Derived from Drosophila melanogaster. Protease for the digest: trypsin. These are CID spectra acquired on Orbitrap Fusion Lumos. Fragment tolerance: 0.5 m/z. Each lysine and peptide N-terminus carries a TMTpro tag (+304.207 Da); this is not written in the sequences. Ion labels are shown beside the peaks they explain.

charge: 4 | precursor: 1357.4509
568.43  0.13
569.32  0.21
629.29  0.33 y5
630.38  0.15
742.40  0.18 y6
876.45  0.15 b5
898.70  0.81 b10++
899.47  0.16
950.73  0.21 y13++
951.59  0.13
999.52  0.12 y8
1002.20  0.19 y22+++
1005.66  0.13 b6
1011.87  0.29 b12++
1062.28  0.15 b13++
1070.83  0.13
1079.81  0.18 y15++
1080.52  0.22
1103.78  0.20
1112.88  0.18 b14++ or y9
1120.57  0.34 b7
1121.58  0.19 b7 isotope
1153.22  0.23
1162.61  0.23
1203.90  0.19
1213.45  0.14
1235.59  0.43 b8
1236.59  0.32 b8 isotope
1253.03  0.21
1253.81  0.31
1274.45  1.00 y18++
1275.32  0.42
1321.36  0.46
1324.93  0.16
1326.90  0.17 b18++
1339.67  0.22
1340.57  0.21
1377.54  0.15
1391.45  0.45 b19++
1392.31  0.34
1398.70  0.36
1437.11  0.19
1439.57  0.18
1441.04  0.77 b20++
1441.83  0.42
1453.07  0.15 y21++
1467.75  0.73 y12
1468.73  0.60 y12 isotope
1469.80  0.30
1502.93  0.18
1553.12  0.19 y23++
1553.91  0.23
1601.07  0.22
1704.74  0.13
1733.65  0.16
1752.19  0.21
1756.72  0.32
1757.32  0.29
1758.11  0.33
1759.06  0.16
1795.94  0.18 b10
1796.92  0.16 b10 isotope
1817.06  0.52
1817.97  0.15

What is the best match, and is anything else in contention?
IETVEEDDKQPETTVTVEEVPYEEEKPEEIQELPEEVR
Reliability: almost certain

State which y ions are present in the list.
y5, y6, y8, y12, y13, y15, y18, y21, y22 and y23.

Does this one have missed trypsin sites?
Missed sites: 1, after K9.

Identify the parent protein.
Titin (sls, Q9I7U4), residues 9410 to 9447.

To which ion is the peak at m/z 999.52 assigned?
Peak at m/z 999.52, assigned y8: the last 8 residues (QELPEEVR), charge 1+.